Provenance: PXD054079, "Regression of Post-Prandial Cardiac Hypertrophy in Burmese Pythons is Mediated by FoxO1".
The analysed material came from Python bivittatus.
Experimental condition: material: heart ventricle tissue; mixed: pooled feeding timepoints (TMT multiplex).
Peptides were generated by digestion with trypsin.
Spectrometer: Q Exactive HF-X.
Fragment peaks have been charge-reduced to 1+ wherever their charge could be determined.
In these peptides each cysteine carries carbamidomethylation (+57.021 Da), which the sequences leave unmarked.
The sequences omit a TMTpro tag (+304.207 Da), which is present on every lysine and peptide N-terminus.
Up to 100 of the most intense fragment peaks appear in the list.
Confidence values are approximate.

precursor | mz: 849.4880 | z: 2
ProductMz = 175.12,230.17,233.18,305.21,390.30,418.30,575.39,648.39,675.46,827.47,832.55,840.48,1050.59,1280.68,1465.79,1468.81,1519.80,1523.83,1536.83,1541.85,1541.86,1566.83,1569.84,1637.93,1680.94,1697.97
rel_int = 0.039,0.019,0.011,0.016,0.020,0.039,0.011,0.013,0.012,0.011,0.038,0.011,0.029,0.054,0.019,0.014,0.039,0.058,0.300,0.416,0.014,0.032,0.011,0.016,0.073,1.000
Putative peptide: ITEAEKNER - 90%
Formula: C60[13C]14H126N16[15N]4O24
Monoisotopic mass: 1696.9605 Da
Bonds covered: 3 of 8
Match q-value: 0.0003
Protein: Ezrin isoform X1 (EZR, A0A9F3QSZ1)
Taxon: Python bivittatus
Residues whose order the peaks leave open: T2-E3, A4-E8
Identified fragments:
m/z 175.12: y1
m/z 305.21: intact tag
m/z 390.30: a1
m/z 418.30: b1
m/z 648.39: b3
m/z 840.48: prec-H2O++
m/z 1050.59: y6
m/z 1280.68: y8
m/z 1697.97: prec